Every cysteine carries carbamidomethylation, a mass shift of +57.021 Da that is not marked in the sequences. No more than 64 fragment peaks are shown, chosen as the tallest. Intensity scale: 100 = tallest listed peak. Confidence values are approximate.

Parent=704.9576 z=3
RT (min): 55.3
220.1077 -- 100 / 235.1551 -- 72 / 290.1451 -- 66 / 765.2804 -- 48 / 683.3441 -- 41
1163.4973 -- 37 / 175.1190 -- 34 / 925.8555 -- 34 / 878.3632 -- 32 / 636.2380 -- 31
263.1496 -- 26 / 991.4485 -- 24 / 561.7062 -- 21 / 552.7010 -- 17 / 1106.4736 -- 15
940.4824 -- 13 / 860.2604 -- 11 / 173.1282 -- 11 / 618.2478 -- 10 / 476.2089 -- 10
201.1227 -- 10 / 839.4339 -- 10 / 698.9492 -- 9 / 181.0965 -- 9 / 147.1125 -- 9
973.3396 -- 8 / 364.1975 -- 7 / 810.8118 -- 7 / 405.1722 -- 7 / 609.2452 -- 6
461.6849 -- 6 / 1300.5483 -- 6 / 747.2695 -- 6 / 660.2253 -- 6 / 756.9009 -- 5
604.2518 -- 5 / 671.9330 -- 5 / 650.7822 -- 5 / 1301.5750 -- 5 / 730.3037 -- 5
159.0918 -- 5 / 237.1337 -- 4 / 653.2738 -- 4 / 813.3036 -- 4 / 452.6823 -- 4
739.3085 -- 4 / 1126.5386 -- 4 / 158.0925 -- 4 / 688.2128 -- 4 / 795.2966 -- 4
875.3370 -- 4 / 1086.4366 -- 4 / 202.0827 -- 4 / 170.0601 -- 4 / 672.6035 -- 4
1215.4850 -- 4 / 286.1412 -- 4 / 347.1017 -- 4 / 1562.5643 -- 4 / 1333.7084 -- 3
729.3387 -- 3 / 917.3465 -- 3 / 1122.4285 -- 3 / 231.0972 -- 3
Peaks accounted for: 175.1190 = y1 +R, 290.1451 = y2 +D, 405.1722 = y3 +D, 476.2089 = y4 +A, 636.2380 = y5 +C, 765.2804 = y6 +E, 878.3632 = y7 +L, 991.4485 = y8 +L, 1106.4736 = y9 +D, 1163.4973 = y10 +G, 1300.5483 = y11 +H, 650.7822 = y11++, 810.8118 = y13++ +CC, 875.3370 = y14++ +E, 925.8555 = y15++ +T, 263.1496 = b2 +[Delta:H(2)C(2)]-VH, 364.1975 = b3 +T, 653.2738 = b5 +EC, 813.3036 = b6 +C, 561.7062 = b9++ +HGD, 618.2478 = b10++ +L, 739.3085 = b12++ +LE, 158.0925 = y1-NH3, 747.2695 = y6-H2O, 917.3465 = y15-NH3++, 795.2966 = b6-H2O, 552.7010 = b9-H2O++, 609.2452 = b10-H2O++, 730.3037 = b12-H2O++, 235.1551 = a2, 698.9492 = p-H2O+++, 231.0972 = internal TE, 286.1412 = internal GDL, 347.1017 = internal CAD
Match: [Delta:H(2)C(2)]-VHTECCHGDLLECADDR
Confidence: probable, 85%
Theoretical neutral mass: 2111.8459 Da; Mass error: +2.4 ppm; Explained intensity: 65%; Bond coverage: 15 of 16; Species: Homo sapiens; Neutral mass: 2111.851 Da

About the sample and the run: The specimen is from Homo sapiens. The sample: material: wound fluid; clinical group: fingertip amputation wound; treatment: silicone finger cap. The sample was digested using trypsin. Acquisition was done on Q Exactive HF.